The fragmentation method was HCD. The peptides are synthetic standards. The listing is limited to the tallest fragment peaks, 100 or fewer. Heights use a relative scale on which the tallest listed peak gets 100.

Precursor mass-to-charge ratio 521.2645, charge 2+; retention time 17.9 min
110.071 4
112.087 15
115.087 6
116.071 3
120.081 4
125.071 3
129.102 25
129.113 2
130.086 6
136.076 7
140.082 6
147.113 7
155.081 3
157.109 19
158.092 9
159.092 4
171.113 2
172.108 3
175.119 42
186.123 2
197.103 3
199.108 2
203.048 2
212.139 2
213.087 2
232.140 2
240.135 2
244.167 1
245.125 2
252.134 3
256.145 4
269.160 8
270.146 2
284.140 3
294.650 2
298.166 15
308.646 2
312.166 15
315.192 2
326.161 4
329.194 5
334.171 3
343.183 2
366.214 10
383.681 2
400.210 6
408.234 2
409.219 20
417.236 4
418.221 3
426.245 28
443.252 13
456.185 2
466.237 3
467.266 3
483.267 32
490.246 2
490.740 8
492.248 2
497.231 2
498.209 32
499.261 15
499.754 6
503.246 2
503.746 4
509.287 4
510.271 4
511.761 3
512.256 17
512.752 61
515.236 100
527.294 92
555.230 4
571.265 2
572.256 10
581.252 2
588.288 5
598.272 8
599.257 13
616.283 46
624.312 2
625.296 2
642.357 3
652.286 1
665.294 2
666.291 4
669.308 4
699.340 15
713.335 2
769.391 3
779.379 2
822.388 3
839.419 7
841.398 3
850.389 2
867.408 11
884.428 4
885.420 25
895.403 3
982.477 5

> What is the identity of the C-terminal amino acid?
R, that is, arginine.

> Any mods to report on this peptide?
No, none to report.

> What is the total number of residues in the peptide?
9 amino acid residues.

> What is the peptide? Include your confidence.
#1 RWGDTPPGR 99%

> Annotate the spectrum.
b4: 515.236
y5: 527.294
parent-17^2+: 512.752
b5: 616.283
y1: 175.119
b4-17: 498.209
y4: 426.245
y8: 885.420
y4-17: 409.219
y1-18: 157.109
parent-18^2+: 512.256
y3-17: 312.166
y7: 699.340
imm R-17: 112.087
b5-17: 599.257
b8: 867.408
y1-17: 158.092
b5-18: 598.272
a8: 839.419
b3: 400.210
a5: 588.288
y3: 329.194
imm W: 159.092
y5-18: 509.287
b2-17: 326.161
y5-17: 510.271
PG internal: 155.081
PPG internal: 252.134
b8-17: 850.389
a2: 315.192
y2: 232.140
b2: 343.183
TP internal: 199.108
y6-17: 625.296
b5^2+: 308.646
TP-28 internal: 171.113
y4-18: 408.234
y6-18: 624.312
b6: 713.335
a1: 129.113